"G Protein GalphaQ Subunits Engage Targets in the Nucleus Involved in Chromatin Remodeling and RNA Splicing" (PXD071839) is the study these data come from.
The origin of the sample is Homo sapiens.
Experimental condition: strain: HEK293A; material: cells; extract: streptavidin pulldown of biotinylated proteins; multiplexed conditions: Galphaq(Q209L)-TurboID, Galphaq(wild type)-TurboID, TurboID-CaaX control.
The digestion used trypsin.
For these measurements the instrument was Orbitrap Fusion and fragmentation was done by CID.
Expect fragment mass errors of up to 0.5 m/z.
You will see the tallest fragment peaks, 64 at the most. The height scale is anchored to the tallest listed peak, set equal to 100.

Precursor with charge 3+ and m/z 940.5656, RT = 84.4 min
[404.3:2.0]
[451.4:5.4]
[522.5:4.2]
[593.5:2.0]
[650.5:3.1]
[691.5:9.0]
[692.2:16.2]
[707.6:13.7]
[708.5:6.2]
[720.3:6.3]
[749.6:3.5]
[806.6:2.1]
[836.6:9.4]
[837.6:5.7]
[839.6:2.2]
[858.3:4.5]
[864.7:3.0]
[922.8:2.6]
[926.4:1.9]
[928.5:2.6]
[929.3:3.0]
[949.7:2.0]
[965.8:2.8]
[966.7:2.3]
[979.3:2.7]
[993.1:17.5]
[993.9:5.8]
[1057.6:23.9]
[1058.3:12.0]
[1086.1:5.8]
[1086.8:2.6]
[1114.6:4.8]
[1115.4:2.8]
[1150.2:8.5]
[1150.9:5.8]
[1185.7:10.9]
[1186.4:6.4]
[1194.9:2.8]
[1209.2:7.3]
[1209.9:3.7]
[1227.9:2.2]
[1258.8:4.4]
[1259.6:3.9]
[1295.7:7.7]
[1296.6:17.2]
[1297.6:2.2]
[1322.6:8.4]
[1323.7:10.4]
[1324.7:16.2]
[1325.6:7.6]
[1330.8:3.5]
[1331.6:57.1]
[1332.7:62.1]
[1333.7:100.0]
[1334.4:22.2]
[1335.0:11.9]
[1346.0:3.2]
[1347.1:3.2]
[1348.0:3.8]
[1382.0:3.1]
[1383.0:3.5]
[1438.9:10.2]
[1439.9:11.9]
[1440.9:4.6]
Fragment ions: b1 = 404.3, y1 = 451.4, y2 = 522.5, y3 = 593.5, y4 = 650.5, y8++ = 691.5, y5 = 707.6, y5 M+1 = 708.5, b2 or y6 = 836.6, y7 = 949.7, b3 = 965.8, b10++ = 1057.6, b14++ = 1185.7, b5 = 1194.9, b6 = 1323.7, y8 = 1382.0, b7 = 1438.9
Interpretation: [TMTpro]-VK[TMTpro]ETQEDK[TMTpro]LEGGAAK[TMTpro], probability 99%
Chemical formula: C99[13C]28H215N23[15N]8O38; Bonds covered: 11 of 14; Source protein: Band 4.1-like protein 2 (EPB41L2, O43491); Protein's organism: Homo sapiens; Order taken from the database: K2-E3, T4-Q5, L9-E10